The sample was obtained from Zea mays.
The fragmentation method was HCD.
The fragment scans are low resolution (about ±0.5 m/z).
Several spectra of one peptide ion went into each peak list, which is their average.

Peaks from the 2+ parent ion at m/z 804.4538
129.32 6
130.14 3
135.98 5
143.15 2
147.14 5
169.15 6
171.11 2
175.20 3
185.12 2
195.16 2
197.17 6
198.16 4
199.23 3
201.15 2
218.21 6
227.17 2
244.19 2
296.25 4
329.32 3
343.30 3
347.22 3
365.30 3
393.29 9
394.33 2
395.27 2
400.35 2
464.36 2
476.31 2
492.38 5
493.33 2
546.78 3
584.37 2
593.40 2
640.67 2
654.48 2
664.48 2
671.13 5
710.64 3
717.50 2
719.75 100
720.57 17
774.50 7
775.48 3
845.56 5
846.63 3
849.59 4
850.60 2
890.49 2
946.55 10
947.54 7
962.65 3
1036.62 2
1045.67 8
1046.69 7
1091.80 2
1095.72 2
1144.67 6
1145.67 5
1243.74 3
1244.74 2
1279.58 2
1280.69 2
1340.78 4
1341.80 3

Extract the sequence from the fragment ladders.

The 2+ precursor ion, m/z 804.4538, has neutral mass 1606.893 Da.

y series, read from the C-terminus, beginning at water plus a proton (19.018):
y1 147.14: +128.12 = K/Q
y2 218.21: +71.07 = A
y4 476.31: +258.10 = tentatively E + E
y6 717.50: +241.19 = a gap that may be K/Q + L/I (this step gives no order)
y7 774.50: +57.00 = G
y8 845.56: +71.06 = A
y9 946.55: +100.99 = T
y10 1045.67: +99.12 = V
y11 1144.67: +99.00 = V
y13 1340.78: +196.11 = a gap that may be P + V (this step gives no order)
MH+ minus the last y ion: 267.12 = unidentified residues

Here is the b series, read from the N-terminus and starting from a proton (1.007):
b2 171.11: +170.10 = a gap that may be A + V, or G + L/I (this step gives no order)
b4 365.30: +194.19 = a gap that may be G + H, or P + P (this step gives no order)
b5 464.36: +99.06 = V

Joining the ladders at b 171.11 and y 1340.78: 97.02 = P
Joining the ladders at b 365.30 and y 1340.78: 97.17 = P

Result: (170.10 Da)PPVVVTAG(241.19 Da)(258.10 Da)A(K/Q), incomplete where a mass is shown.

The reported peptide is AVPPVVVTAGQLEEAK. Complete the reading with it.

- AV: calculated 170.106, observed 170.10
- QL: calculated 241.143, observed 241.19
- EE: calculated 258.085, observed 258.10
Total: 1606.893 Da calculated, 1606.893 Da from the precursor.

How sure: very high
Fragment assignments: 143.15: a2+; 147.14: y1+; 171.11: b2+; 218.21: y2+; 329.32: y3-H2O+; 365.30: b4+; 464.36: b5+; 476.31: y4+; 717.50: y6+; 719.75: y14++; 774.50: y7+; 775.48: y7+ M+1; 845.56: y8+; 846.63: y8+ M+1; 946.55: y9+; 947.54: y9+ M+1; 1045.67: y10+; 1144.67: y11+; 1145.67: y11+ M+1; 1340.78: y13+; 1341.80: y13+ M+1